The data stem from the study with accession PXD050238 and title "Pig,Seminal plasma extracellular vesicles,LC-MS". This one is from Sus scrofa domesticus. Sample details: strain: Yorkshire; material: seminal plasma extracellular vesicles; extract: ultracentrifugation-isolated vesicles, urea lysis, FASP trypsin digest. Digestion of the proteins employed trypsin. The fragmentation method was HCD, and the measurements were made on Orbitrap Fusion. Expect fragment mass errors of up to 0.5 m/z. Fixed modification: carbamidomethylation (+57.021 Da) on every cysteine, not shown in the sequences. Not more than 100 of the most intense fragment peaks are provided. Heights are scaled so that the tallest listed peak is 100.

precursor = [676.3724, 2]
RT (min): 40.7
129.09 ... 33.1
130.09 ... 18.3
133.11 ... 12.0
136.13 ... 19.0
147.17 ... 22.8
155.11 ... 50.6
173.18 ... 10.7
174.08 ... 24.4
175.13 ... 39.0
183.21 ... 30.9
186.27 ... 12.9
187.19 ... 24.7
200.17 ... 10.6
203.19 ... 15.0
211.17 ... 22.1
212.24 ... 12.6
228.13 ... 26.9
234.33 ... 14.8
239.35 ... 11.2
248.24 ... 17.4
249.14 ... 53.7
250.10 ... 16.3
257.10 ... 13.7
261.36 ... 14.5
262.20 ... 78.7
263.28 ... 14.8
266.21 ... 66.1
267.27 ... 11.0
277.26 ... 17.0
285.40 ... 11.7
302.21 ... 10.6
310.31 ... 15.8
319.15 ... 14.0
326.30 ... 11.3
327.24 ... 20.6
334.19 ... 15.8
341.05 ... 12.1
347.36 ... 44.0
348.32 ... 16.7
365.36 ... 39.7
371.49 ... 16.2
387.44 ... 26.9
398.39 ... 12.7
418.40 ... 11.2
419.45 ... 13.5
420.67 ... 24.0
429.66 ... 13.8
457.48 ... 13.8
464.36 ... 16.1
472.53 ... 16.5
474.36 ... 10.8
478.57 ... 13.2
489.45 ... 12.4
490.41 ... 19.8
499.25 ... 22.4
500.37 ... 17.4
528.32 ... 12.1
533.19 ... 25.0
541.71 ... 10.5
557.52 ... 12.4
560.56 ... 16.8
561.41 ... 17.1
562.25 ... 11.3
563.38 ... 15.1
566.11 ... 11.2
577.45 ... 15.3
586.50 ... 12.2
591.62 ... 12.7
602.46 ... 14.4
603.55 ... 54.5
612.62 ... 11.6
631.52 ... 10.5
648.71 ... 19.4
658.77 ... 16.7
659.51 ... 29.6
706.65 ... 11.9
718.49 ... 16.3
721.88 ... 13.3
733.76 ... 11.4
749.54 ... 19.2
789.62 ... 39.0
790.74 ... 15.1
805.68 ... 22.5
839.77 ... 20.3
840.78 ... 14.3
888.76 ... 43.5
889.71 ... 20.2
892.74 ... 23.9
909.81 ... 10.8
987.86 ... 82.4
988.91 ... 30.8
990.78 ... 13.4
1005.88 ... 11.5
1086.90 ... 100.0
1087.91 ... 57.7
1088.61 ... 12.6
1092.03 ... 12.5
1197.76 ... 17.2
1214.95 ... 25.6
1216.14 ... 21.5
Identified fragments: 175.13 is y1 | 262.20 is y2 | 490.41 is y4 | 603.55 is y5 | 718.49 is y6 | 789.62 is y7 | 888.76 is y8 | 987.86 is y9 | 1086.90 is y10 | 1214.95 is y11 | 266.21 is b2 | 365.36 is b3 | 464.36 is b4 | 563.38 is b5 | 749.54 is b7 | 586.50 is y5-NH3 | 248.24 is b2-H2O | 249.14 is b2-NH3 | 347.36 is b3-H2O | 790.74 is y7 isotope | 889.71 is y8 isotope | 988.91 is y9 isotope | 1087.91 is y10 isotope | 1216.14 is y11 isotope
Shortlist: {"HQVVVAN[Deamidated]ILDSR": "99%"}
PTMs: deamidation on N7 | Chemical formula: C58H98N18O19 | Precursor error: +3.5 ppm | Intensity explained: 42% | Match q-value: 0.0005 | Residues whose order the peaks leave open: L9-D10